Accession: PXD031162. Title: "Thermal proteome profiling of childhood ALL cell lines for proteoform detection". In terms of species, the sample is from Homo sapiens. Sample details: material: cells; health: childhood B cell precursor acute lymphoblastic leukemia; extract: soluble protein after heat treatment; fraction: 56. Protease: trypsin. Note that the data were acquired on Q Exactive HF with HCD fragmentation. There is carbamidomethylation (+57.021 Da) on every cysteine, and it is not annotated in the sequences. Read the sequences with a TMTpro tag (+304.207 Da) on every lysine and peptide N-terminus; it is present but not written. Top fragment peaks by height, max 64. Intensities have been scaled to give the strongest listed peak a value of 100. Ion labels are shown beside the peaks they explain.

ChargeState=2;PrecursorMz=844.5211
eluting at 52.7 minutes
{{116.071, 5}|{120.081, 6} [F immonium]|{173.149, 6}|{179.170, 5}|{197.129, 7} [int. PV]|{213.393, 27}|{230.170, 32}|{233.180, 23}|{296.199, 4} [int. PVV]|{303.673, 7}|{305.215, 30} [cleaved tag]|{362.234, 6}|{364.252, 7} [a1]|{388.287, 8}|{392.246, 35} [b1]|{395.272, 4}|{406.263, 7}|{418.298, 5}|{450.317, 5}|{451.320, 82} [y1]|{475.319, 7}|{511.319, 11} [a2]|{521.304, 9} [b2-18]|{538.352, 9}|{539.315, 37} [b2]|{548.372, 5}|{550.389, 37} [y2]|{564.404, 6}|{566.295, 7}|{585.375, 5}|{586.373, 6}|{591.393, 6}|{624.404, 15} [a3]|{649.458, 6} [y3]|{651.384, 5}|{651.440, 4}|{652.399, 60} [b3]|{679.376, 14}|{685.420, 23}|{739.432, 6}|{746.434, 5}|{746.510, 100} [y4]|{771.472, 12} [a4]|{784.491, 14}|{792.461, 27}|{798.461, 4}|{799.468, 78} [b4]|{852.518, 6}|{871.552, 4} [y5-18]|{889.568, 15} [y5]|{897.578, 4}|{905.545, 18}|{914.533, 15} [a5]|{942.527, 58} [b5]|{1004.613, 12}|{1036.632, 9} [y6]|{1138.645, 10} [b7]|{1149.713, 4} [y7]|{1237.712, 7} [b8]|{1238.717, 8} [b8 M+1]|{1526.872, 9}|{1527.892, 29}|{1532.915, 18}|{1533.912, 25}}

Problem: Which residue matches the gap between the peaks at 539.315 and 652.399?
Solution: With a residue mass of 113.084, leucine or isoleucine (L/I) matches the gap of 113.084.

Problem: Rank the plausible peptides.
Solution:
1. SFLFE[Methyl]PVVK - 90%

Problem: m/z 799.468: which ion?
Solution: Peak m/z 799.468 -> b4: the first 4 residues (SFLF), charge 1+.